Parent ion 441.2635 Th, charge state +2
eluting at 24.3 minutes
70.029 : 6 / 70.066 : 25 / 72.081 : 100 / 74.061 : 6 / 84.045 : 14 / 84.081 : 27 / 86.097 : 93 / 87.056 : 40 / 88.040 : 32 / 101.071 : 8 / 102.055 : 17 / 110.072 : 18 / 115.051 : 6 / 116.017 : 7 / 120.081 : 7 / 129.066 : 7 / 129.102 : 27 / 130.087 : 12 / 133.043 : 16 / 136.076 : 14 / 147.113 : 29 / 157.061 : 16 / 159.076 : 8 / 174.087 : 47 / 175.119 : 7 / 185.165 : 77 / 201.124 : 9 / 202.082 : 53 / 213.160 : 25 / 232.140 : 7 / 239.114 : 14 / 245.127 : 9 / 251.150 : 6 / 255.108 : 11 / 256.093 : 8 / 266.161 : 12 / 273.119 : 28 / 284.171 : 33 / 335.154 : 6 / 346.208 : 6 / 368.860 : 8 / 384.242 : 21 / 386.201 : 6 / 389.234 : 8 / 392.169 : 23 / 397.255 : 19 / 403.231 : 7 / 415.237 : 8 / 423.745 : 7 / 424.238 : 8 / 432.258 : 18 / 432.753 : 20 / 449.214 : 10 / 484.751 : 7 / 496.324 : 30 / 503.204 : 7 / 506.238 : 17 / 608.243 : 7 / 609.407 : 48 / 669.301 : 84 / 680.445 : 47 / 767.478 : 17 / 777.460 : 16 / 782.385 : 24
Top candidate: NSALVIHK
How sure: firm
Lower-ranked matches: none in contention
Formula: C39H68N12O11
Precursor mass error: -0.7 ppm
Intensity explained: 65%
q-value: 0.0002
Measured neutral mass: 880.512 Da
Residues whose order the peaks leave open: none
Labelled peaks:
147.113	y1
284.171	y2
397.255	y3
496.324	y4
609.407	y5
680.445	y6
767.478	y7
384.242	y7(2+)
202.082	b2
273.119	b3
386.201	b4
129.102	y1-H2O
130.087	y1-NH3
266.161	y2-H2O
255.108	b3-H2O
256.093	b3-NH3
87.056	a1
174.087	a2
245.127	a3
432.258	p-H2O(2+)
432.753	p-NH3(2+)
159.076	internal SA
185.165	internal LV-CO
213.160	internal LV
251.150	internal IH
72.081	immonium V
84.081	immonium K-NH3
86.097	immonium L/I
110.072	immonium H

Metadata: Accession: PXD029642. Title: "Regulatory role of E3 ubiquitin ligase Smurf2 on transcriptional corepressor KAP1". The sample under study is from Homo sapiens. Sample details: strain: HEK293T; material: cells; genotype: FLAG-KAP1 overexpression. Cleavage enzyme: trypsin. Setup: Q Exactive, HCD.